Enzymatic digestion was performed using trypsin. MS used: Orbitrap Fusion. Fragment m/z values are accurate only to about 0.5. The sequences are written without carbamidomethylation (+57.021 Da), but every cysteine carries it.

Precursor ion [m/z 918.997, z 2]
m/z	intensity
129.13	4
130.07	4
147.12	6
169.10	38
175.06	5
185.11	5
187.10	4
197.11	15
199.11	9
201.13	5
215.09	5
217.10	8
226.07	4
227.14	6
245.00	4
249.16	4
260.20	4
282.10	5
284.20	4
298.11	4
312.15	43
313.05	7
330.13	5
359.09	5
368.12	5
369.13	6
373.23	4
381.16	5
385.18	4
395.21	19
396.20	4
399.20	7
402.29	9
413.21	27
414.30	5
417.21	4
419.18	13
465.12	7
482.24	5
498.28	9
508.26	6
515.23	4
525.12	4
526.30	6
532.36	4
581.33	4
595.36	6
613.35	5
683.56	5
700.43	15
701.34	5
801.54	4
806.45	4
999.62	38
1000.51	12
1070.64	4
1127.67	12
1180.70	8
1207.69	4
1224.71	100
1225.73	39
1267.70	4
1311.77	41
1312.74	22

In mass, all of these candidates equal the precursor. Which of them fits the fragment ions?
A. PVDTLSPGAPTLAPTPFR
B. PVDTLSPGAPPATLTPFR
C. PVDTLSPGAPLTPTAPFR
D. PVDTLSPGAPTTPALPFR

Candidate D: PVDTLSPGAPTTPALPFR. Matched b and y ions: 13 for A, 12 for B, 12 for C and 15 for D.

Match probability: 0.99
Interpreted peaks: 175.06 [y1 +R] | 419.18 [y3 +PF] | 532.36 [y4 +L] | 700.43 [y6 +PA] | 801.54 [y7 +T] | 999.62 [y9 +PT] | 1070.64 [y10 +A] | 1127.67 [y11 +G] | 1224.71 [y12 +P] | 1311.77 [y13 +S] | 197.11 [b2 +PV] | 312.15 [b3 +D] | 413.21 [b4 +T] | 526.30 [b5 +L] | 613.35 [b6 +S] | 402.29 [y3-17] | 515.23 [y4-17] | 1207.69 [y12-17] | 395.21 [b4-18] | 508.26 [b5-18] | 595.36 [b6-18] | 169.10 [a2] | 284.20 [a3] | 385.18 [a4] | 498.28 [a5] | 414.30 [b4 M+1] | 701.34 [y6 M+1] | 1000.51 [y9 M+1] | 1225.73 [y12 M+1] | 1312.74 [y13 M+1]